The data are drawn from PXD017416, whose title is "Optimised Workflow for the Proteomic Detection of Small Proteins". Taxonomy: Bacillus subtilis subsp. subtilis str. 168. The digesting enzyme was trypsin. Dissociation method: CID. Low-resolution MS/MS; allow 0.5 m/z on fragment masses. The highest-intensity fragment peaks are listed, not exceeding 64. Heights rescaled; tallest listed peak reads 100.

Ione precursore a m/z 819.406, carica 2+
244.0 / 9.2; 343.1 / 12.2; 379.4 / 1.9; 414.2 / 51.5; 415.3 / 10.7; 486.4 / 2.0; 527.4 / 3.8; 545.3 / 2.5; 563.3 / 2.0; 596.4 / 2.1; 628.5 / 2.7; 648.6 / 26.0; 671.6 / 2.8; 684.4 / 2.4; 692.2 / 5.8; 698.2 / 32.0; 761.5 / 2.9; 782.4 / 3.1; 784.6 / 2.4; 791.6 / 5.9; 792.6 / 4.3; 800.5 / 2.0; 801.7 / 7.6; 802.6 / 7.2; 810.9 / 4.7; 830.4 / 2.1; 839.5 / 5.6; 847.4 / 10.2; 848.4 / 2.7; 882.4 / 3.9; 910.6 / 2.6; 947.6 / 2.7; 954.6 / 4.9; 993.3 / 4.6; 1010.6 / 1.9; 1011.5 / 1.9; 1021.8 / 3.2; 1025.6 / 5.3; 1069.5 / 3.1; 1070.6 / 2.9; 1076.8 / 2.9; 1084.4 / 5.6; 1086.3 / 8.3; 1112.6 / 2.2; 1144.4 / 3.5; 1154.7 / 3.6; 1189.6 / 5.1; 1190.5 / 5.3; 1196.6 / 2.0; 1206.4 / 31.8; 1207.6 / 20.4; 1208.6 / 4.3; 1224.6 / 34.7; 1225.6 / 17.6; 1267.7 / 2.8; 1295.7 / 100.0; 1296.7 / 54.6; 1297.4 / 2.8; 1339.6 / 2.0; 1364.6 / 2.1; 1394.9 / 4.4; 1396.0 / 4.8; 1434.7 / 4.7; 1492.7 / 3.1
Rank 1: [+57.0215]-GEVPEDYYTIPLGK
Confidence: moderate
Peak annotations:
| m/z | ion |
|---|---|
| 414.2 | y4 |
| 527.4 | y5 |
| 628.5 | y6 |
| 791.6 | y7 |
| 954.6 | y8 |
| 1069.5 | y9 |
| 1295.7 | y11 |
| 648.6 | y11++ |
| 1394.9 | y12 |
| 698.2 | y12++ |
| 244.0 | b2 |
| 343.1 | b3 |
| 684.4 | b6 |
| 847.4 | b7 |
| 1010.6 | b8 |
| 1224.6 | b10 |
| 1434.7 | b12 |
| 1206.4 | b10-H2O |
| 1196.6 | a10 |
| 415.3 | y4 M+1 |
| 848.4 | b7 M+1 |
| 1207.6 | b10-H2O M+1 |
| 1225.6 | b10 M+1 |
| 1296.7 | y11 M+1 |